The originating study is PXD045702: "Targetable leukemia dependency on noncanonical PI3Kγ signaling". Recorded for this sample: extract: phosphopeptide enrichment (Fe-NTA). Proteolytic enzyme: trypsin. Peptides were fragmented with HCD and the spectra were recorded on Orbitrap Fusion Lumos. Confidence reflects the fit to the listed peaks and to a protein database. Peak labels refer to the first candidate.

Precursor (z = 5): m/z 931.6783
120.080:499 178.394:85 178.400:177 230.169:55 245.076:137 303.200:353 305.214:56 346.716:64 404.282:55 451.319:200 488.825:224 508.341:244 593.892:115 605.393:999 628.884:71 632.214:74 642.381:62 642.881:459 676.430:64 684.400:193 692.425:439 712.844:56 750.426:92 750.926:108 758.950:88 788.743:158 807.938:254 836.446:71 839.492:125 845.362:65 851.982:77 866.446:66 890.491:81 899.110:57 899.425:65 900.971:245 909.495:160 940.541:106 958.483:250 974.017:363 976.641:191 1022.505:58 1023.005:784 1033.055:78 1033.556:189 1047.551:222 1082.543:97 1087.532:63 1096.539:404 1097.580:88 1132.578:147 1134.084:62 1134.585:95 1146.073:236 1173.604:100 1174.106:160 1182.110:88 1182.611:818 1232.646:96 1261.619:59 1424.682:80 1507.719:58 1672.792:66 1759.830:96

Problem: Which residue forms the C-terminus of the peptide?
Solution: Lysine [K].

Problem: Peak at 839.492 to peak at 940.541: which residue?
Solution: Gap 101.049: threonine (T), residue mass 101.048.

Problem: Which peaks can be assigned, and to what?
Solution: y1 = 451.319; y2 = 508.341; y3 = 605.393; y3^2+ = 303.200; y4 = 692.425; y4^2+ = 346.716; y5 = 839.492; y6 = 940.541; y8 = 1232.646; y10^2+ = 890.491; y13^2+ = 1033.055; y15^2+ = 1134.084; y16^2+ = 1182.611; y16^3+ = 788.743; b1 = 404.282; b6^2+ = 642.881; b8^2+ = 750.426; b9^2+ = 807.938; b10^2+ = 836.446; b11^2+ = 900.971; b12^2+ = 958.483; b13^2+ = 1023.005; b14^2+ = 1096.539; b15^2+ = 1146.073; y16-H2O^2+ = 1173.604; y16-NH3^2+ = 1174.106; b4-H3PO4 = 976.641; b4-H3PO4^2+ = 488.825; b6-H3PO4^2+ = 593.892; b7-H2O^2+ = 684.400; b9-H3PO4^2+ = 758.950; b11-H3PO4^2+ = 851.982; b12-H3PO4^2+ = 909.495; b13-H3PO4^2+ = 974.017; b14-H3PO4^2+ = 1047.551; b14-H2O^2+ = 1087.532; ED internal = 245.076; immonium F = 120.080; tag ion = 305.214; b8^2+ isotope = 750.926; y13^2+ isotope = 1033.556; y15^2+ isotope = 1134.585

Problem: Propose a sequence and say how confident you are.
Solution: [TMTpro]-VK[TMTpro]AS[Phospho]PITNDGEDEFVPSDGLDK[TMTpro]DEYTFSPGK[TMTpro] - high

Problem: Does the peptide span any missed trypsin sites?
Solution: Total missed: 2 (after K2 and K22).

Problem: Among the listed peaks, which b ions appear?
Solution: b1, b6, b8, b9, b10, b11, b12, b13, b14 and b15.

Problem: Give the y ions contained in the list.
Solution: y1, y2, y3, y4, y5, y6, y8, y10, y13, y15 and y16.

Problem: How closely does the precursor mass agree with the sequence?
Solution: The error is +0.6 ppm, given a calculated m/z of 931.6777.